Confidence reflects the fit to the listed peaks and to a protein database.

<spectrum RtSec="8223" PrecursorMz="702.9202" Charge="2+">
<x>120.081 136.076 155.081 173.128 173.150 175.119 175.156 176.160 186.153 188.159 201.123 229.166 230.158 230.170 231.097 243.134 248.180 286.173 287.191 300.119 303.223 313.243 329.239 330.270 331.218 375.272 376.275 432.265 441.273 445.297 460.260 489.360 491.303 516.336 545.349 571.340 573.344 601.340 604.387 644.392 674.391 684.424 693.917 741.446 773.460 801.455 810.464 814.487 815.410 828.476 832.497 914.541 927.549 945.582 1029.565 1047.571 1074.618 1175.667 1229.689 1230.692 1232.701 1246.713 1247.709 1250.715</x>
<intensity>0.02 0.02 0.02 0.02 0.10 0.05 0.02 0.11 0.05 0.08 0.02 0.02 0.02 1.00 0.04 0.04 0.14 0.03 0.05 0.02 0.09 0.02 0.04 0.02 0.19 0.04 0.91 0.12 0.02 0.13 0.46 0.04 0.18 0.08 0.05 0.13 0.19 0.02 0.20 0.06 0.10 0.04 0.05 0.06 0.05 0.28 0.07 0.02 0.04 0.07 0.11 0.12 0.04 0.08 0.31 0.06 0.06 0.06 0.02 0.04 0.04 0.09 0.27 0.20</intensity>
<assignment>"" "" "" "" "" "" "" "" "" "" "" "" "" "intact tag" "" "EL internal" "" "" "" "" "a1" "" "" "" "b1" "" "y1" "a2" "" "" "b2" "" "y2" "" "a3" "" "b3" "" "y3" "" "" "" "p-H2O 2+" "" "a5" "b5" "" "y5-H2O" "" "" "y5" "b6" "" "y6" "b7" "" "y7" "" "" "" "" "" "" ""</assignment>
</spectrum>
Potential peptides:
1. (tmt)-TELEVLDK(tmt): 0.99
Formula: C57[13C]8H111N11[15N]2O20; Monoisotopic mass: 1403.8277 Da; Error: -1.3 ppm; Matched intensity: 63%; Bond coverage: 6 of 7; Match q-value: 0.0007; Observed mass: 1403.826 Da

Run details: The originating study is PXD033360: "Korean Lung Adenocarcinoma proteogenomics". Sample origin: Homo sapiens. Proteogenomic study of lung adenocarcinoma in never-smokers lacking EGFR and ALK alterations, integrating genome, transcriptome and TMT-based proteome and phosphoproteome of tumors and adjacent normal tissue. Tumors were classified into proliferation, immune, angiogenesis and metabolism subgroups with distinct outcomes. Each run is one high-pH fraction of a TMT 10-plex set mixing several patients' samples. Protein cleavage by trypsin. Instrument: Q Exactive (fragmentation by HCD).